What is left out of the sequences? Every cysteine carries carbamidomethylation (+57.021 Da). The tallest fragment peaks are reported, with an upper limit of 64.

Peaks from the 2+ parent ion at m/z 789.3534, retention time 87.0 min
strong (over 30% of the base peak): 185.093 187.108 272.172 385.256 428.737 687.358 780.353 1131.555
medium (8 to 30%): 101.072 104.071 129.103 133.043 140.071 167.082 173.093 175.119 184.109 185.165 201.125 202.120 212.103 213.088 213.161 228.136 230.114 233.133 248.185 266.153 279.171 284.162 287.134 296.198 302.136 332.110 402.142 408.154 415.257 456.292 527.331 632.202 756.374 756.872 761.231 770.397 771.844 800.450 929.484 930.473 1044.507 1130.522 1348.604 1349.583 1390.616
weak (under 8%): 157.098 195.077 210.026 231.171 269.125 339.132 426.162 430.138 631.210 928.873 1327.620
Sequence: QTGCSDELCAALPR (almost certain, 99%)
Modifications: only the fixed ones
Formula: C62H104N20O24S2
Error: -3.2 ppm
Matched intensity: 53%
Measured neutral mass: 1576.692 Da
Order taken from the database: Q1-T2
Fragment assignments:
a1+: 101.072
imm. C(cam): 133.043
y1+: 175.119
a2+: 202.120
b2-H2O+: 212.103
b2-NH3+: 213.088
b2+: 230.114
b3-H2O+: 269.125
y2+: 272.172
b3+: 287.134
int(SDE): 332.110
y3+: 385.256
b4-NH3+: 430.138
y4+: 456.292
y5+: 527.331
b6-H2O+: 631.210
b6-NH3+: 632.202
y6+: 687.358
b7-NH3+: 761.231
p-H2O++: 780.353
y7+: 800.450
y8+: 929.484
y9+: 1044.507
y10+: 1131.555
y12+: 1348.604

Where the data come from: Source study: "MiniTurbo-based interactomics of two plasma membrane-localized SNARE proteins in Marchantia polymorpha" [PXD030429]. In terms of species, the sample is from Marchantia polymorpha. Digestion protease: trypsin. Mass spectrometer Q Exactive, fragmentation HCD.